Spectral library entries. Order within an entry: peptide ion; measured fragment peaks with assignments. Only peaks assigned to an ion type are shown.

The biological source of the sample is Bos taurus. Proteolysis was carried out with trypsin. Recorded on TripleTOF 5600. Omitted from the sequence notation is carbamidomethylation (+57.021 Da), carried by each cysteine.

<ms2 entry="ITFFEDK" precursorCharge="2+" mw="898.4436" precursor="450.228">
<ions>
<peak moz="86.098" int="999" ion="imm L/I"/>
<peak moz="685.317" int="955" ion="y5"/>
<peak moz="786.361" int="870" ion="y6"/>
<peak moz="262.139" int="834" ion="y2"/>
<peak moz="538.253" int="822" ion="y4"/>
<peak moz="373.169" int="565" ion="y3-H2O"/>
<peak moz="120.080" int="512" ion="imm F"/>
<peak moz="187.143" int="467" ion="a2"/>
<peak moz="391.180" int="299" ion="y3"/>
<peak moz="392.143" int="174" ion="int(FED)"/>
<peak moz="277.117" int="149" ion="int(FE)"/>
<peak moz="768.353" int="143" ion="y6-H2O"/>
<peak moz="129.100" int="142" ion="y1-H2O"/>
<peak moz="147.110" int="127" ion="y1"/>
<peak moz="215.135" int="127" ion="b2"/>
<peak moz="424.186" int="111" ion="int(FFE)"/>
<peak moz="130.088" int="95" ion="y1-NH3"/>
<peak moz="84.080" int="79" ion="imm K-NH3"/>
<peak moz="344.191" int="64" ion="b3-H2O"/>
<peak moz="374.154" int="64" ion="y3-NH3"/>
<peak moz="197.128" int="63" ion="b2-H2O"/>
<peak moz="244.126" int="63" ion="y2-H2O"/>
<peak moz="667.310" int="32" ion="y5-H2O"/>
</ions>
</ms2>
Estimated confidence: very high

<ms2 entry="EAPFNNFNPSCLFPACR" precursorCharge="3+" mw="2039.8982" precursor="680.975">
<ions>
<peak moz="503.237" int="999" ion="y4"/>
<peak moz="650.307" int="464" ion="y5"/>
<peak moz="923.418" int="378" ion="y7"/>
<peak moz="1107.510" int="185" ion="y9"/>
<peak moz="763.383" int="184" ion="y6"/>
<peak moz="473.212" int="168" ion="int(PFNN)"/>
<peak moz="120.080" int="138" ion="imm F"/>
<peak moz="633.274" int="114" ion="y5-NH3"/>
<peak moz="734.326" int="108" ion="int(PFNNFN)"/>
<peak moz="1010.450" int="96" ion="y8"/>
<peak moz="406.191" int="90" ion="y3"/>
<peak moz="86.096" int="78" ion="imm L/I"/>
<peak moz="212.101" int="72" ion="int(NP)"/>
<peak moz="318.127" int="72" ion="y2-NH3"/>
<peak moz="445.208" int="72" ion="b4"/>
<peak moz="389.160" int="55" ion="y3-NH3"/>
<peak moz="872.390" int="36" ion="y14(2+)"/>
</ions>
</ms2>
Estimated confidence: very high

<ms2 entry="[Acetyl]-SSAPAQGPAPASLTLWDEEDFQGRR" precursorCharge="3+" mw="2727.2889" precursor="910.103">
<ions>
<peak moz="2145.029" int="999" ion="y19"/>
<peak moz="199.072" int="681" ion="b2-H2O"/>
<peak moz="1036.492" int="540" ion="y8"/>
<peak moz="663.368" int="455" ion="y5"/>
<peak moz="2088.019" int="453" ion="y18"/>
<peak moz="1919.920" int="442" ion="y16"/>
<peak moz="297.154" int="427" ion="int(PAQ)"/>
<peak moz="169.096" int="364" ion="int(AP)"/>
<peak moz="141.102" int="299" ion="int(AP-CO)"/>
<peak moz="175.121" int="265" ion="y1"/>
<peak moz="238.118" int="265" ion="int(SAP-H2O)"/>
<peak moz="1134.495" int="265" ion="y9-NH3"/>
<peak moz="646.349" int="232" ion="y5-NH3"/>
<peak moz="1320.586" int="200" ion="y10-NH3"/>
<peak moz="1018.481" int="176" ion="y8-H2O"/>
<peak moz="256.132" int="165" ion="int(SAP)"/>
<peak moz="270.112" int="155" ion="b3-H2O"/>
<peak moz="2256.055" int="145" ion="y20-NH3"/>
<peak moz="911.939" int="135" ion="y15(2+)"/>
<peak moz="761.373" int="134" ion="y6-NH3"/>
<peak moz="1221.115" int="134" ion="y22(2+)"/>
<peak moz="1551.714" int="134" ion="y12"/>
<peak moz="1337.593" int="102" ion="y10"/>
<peak moz="438.195" int="100" ion="b5-H2O"/>
<peak moz="470.262" int="100" ion="int(PASLT)"/>
<peak moz="778.397" int="100" ion="y6"/>
<peak moz="890.395" int="100" ion="y7-NH3"/>
<peak moz="1433.660" int="100" ion="y11-NH3"/>
<peak moz="1450.672" int="100" ion="y11"/>
<peak moz="1751.833" int="100" ion="y14"/>
<peak moz="2344.159" int="100" ion="y21"/>
<peak moz="1019.466" int="92" ion="y8-NH3"/>
<peak moz="1533.714" int="81" ion="y12-H2O"/>
<peak moz="1534.697" int="75" ion="y12-NH3"/>
</ions>
</ms2>
Estimated confidence: very high